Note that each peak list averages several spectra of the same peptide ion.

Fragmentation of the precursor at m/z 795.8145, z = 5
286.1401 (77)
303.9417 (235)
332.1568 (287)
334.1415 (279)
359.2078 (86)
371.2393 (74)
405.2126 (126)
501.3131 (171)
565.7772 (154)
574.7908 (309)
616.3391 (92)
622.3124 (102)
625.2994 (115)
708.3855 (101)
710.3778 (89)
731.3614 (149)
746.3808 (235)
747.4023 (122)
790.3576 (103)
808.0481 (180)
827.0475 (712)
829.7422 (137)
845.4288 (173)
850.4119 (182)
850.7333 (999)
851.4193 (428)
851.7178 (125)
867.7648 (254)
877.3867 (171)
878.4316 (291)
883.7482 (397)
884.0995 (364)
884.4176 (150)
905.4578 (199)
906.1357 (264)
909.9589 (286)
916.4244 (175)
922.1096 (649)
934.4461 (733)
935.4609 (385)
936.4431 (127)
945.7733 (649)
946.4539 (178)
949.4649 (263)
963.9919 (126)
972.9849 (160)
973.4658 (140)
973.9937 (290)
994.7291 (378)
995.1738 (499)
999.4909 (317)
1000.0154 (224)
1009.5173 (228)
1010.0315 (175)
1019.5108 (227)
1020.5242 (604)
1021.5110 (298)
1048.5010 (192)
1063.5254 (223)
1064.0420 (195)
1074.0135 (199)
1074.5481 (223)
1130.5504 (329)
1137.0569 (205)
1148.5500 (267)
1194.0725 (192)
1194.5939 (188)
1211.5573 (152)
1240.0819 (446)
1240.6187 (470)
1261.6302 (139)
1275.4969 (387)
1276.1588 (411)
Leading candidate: TIRPYDMGITLLDVNFQAARPPEEVKAAFDDAIAAR (confident)
Elemental formula: C177H280N48O54S
Matched intensity: 39%
Backbone bonds with an ion: 19 of 35
From protein: Modulator of FtsH protease HflK (hflK, P0ABC7)
Residues: 223-258
Marked peaks:
934.4461 b8
1020.5242 y10
935.4609 b8 isotope
1130.5504 b10-H2O
999.4909 y19 2+
574.7908 b10 2+
1021.5110 y10 isotope
878.4316 y8
334.1415 internal AFD
1148.5500 b10
949.4649 y9
867.7648 y24 3+
746.3808 b6
1009.5173 b27 3+
1063.5254 y20 2+
1137.0569 y21 2+
905.4578 y25 3+
1064.0420 y20 2+ isotope
1194.0725 y22 2+
1194.5939 y22 2+ isotope
850.4119 y16 2+
916.4244 b8-H2O
877.3867 b7
501.3131 y5
565.7772 b10-H2O 2+
731.3614 y7
1261.6302 b11
963.9919 y18 2+
622.3124 b11-H2O 2+
616.3391 y6
371.2393 b3

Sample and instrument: organism=Escherichia coli. Note that fragmentation was by HCD.